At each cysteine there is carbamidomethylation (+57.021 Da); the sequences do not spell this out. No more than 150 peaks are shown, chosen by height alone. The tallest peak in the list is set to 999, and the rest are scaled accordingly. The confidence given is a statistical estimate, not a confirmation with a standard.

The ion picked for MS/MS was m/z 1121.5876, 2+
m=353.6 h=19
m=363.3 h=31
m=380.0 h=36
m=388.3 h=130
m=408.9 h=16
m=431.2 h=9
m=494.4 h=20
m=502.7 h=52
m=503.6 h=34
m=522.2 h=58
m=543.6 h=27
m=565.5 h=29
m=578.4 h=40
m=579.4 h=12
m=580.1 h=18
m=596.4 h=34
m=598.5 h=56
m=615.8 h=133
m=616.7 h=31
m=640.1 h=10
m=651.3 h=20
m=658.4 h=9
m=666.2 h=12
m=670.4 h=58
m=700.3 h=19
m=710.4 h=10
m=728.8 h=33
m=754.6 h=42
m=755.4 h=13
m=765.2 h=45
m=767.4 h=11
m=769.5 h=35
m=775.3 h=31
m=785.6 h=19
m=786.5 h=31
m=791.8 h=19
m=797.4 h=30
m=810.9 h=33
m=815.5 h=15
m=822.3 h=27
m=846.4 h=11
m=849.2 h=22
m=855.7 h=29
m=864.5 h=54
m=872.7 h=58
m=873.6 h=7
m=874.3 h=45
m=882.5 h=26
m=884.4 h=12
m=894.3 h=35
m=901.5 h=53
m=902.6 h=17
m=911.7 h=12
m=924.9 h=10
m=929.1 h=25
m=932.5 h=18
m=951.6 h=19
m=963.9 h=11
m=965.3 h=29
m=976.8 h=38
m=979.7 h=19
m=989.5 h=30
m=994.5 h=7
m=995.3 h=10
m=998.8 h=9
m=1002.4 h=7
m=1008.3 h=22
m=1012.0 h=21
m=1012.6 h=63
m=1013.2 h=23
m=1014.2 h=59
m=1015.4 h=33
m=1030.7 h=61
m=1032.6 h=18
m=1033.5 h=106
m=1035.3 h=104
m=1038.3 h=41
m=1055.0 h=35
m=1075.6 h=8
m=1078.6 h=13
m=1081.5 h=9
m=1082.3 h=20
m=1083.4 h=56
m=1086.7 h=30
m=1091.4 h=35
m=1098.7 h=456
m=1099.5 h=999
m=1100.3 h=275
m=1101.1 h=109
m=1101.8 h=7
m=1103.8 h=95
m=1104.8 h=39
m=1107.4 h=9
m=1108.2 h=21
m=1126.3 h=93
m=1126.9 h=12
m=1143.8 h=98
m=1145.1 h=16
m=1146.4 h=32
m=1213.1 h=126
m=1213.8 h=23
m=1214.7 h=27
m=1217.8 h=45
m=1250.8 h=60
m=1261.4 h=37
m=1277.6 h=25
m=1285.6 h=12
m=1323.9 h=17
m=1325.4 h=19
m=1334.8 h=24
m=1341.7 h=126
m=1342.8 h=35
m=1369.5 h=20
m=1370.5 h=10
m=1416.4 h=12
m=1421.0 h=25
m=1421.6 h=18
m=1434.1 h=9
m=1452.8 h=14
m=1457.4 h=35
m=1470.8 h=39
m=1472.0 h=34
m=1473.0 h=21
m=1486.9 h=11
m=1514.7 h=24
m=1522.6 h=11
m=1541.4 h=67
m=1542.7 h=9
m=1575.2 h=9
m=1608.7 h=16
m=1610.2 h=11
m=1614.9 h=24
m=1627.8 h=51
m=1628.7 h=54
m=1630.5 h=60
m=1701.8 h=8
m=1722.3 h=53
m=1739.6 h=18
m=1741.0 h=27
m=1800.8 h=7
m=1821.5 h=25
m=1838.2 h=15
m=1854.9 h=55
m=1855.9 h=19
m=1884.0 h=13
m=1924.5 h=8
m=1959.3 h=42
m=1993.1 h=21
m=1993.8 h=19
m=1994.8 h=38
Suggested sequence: LITNTASAEELPQ(deam)SGLIN(deam)GVGR
Confidence: 95%
Monoisotopic mass: 2241.1489 Da
Precursor error: +5.3 ppm
Matched intensity: 29%
Bond coverage: 6 of 21
Source protein: Laccase (M408DRAFT_327727, A0A0C3ASH0)
Species: Serendipita vermifera
Neutral mass: 2241.161 Da
Order not shown by the fragments: L1-A8, P12-S14, G15-N18, G19-R22
Labelled peaks: 388.3 -> y4; 596.4 -> b6-H2O; 754.6 -> b8-H2O; 769.5 -> y8-NH3; 786.5 -> y8; 901.5 -> b9; 902.6 -> b9 iso1; 1012.6 -> b10-H2O; 1030.7 -> b10; 1099.5 -> y11; 1143.8 -> b11; 1341.7 -> y13; 1342.8 -> y13 iso1; 1470.8 -> y14; 1472.0 -> y14 iso1; 1854.9 -> b18; 1855.9 -> b18 iso1; 1993.1 -> b20-H2O

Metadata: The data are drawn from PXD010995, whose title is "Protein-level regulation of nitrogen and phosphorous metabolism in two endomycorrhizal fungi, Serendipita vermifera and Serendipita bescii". organism=Serendipita vermifera MAFF 305830. Sample details: method: 2D LC-MS/MS, LTQ Orbitrap. Proteins were digested with trypsin. Fragments were measured at unit resolution, so match them within 0.5 m/z.